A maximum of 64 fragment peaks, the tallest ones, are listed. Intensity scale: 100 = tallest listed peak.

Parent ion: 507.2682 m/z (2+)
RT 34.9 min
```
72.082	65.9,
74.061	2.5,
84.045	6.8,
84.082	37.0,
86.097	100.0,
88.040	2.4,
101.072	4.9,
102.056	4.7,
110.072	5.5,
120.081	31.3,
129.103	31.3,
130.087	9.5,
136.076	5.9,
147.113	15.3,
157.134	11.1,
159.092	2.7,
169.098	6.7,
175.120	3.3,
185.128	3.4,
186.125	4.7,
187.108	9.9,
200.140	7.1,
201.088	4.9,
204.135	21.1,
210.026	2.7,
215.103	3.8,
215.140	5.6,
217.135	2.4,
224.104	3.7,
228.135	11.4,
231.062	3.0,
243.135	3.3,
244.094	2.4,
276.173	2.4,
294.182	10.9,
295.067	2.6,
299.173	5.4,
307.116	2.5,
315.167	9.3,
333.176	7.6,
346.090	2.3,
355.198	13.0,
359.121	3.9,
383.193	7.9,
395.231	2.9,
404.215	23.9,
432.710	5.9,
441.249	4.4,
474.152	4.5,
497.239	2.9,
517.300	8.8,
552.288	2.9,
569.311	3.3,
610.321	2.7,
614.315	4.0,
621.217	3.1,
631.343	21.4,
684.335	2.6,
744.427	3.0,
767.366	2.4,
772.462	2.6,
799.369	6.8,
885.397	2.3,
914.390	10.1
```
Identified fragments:
84.045,a1
84.082,Imm-K-NH3
86.097,Imm-L/I
101.072,Imm-Q
102.056,Imm-E
129.103,y1-H2O
130.087,y1-NH3
147.113,y1
157.134,int AI-CO
185.128,int AI
186.125,y2-H2O
187.108,y2-NH3
200.140,int IN-CO
201.088,int AE
204.135,y2
228.135,int IN
299.173,int AIN
315.167,y3-H2O
333.176,y3
355.198,a4
383.193,b4
404.215,y4
497.239,b5
517.300,y5
610.321,b6
614.315,y6-NH3
631.343,y6
744.427,y7
Peptide: [-17.0265]-QSAINIAEGK, 99%
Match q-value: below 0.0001
Measured neutral mass: 1012.522 Da
Probable second peptide in the scan: VDDDQFFK [z=2] - b2 215.103, y2 294.182, y3 441.249, y4 569.311, y5 684.335, y6 799.369, y7 914.390

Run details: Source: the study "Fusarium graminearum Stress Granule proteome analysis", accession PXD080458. Sample origin: Fusarium graminearum. Conditions of this sample: extract: stress granule-enriched fraction. The digest was prepared with trypsin. Instrument = Q Exactive.